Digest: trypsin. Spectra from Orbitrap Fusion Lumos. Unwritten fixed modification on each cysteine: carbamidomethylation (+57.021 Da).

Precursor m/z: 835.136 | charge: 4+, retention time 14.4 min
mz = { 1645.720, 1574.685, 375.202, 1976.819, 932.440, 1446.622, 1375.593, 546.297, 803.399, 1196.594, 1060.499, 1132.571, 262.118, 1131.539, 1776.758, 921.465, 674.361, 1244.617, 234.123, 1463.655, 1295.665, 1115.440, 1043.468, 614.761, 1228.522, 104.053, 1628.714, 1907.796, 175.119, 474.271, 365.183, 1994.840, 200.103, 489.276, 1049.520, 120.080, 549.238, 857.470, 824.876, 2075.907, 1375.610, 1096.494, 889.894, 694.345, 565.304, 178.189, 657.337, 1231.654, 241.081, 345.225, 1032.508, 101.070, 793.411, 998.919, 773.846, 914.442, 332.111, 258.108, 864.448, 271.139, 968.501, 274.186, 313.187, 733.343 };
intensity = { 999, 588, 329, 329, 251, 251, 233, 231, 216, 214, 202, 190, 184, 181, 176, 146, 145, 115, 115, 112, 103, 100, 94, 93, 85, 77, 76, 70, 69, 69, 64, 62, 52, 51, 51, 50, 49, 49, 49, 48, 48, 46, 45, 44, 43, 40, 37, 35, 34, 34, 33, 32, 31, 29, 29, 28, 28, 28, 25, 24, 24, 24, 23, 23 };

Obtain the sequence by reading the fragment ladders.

Precursor: m/z 835.136; charge: 4+; neutral mass: 3336.515 Da.

For the y series, read from the C-terminus and start from water plus a proton (19.018):
y1 175.119: +156.101 = R
y2 274.186: +99.067 = V
y3 345.225: +71.039 = A
y5 489.276: +144.051 = a gap that may be G + S (this step gives no order)
y6 546.297: +57.021 = G
y7 674.361: +128.064 = Q
y8 803.399: +129.038 = E
y9 932.440: +129.041 = E
y10 1060.499: +128.059 = Q
y11 1131.539: +71.040 = A
y12 1244.617: +113.078 = L/I
The last y ion falls 2092.91 short of MH+, which corresponds to an unread stretch

The b-ion series, read from the N-terminus, with a start of 1.007 (one proton):
b(n) 1115.440: +1114.433 = an unread stretch
b(n) 1228.522: +113.082 = L/I
b(n) 1375.593: +147.071 = F
b(n) 1446.622: +71.029 = A
b(n) 1574.685: +128.063 = Q
b(n) 1645.720: +71.035 = A
b(n) 1776.758: +131.038 = M
b(n) 1907.796: +131.038 = M
b(n) 1994.840: +87.044 = S

The complement of y 1244.617 lies 99.07 from b 1994.840: V

These singly charged ions give only part of the sequence: (1114.433 Da)LFAQAMMSVLAQEEQG(144.051 Da)AVR. Any L could be I.

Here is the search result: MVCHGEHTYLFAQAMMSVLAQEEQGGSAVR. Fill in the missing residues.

1114.433 Da is MVC[Carbamidomethyl]HGEHTY, whose residues add up to 1114.432.
144.051 Da is GS, whose residues add up to 144.053.
Its calculated mass is 3336.515 Da, and the precursor gives 3336.515.

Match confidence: 0.99
Matched peaks:
| m/z | ion |
|---|---|
| 101.07 | imm Q |
| 104.05 | imm M |
| 120.08 | imm F |
| 175.12 | y1 |
| 200.10 | int AQ |
| 258.11 | int QE |
| 271.14 | int AQA |
| 274.19 | y2 |
| 313.19 | int LAQ |
| 345.23 | y3 |
| 489.28 | y5 |
| 546.30 | y6 |
| 549.24 | b14^3 |
| 614.76 | b10^2 |
| 657.34 | y7-NH3 |
| 674.36 | y7 |
| 803.40 | y8 |
| 914.44 | y9-H2O |
| 932.44 | y9 |
| 1043.47 | y10-NH3 |
| 1060.50 | y10 |
| 1115.44 | b9 |
| 1131.54 | y11 |
| 1228.52 | b10 |
| 1244.62 | y12 |
| 1375.59 | b11 |
| 1446.62 | b12 |
| 1574.69 | b13 |
| 1628.71 | b14-NH3 |
| 1645.72 | b14 |
| 1776.76 | b15 |
| 1907.80 | b16 |
| 1976.82 | b17-H2O |
| 1994.84 | b17 |
| 2075.91 | b18-H2O |
Looks chimeric with: NFLVFQGAVESIAM[Oxidation]K (2+, m/z 835.43): b2 262.12, y3 365.18, b3 375.20, b4 474.27, y5 565.30, y6 694.35, y7 793.41, y8 864.45, y9 921.47, y10 1049.52, y11 1196.59, y12 1295.67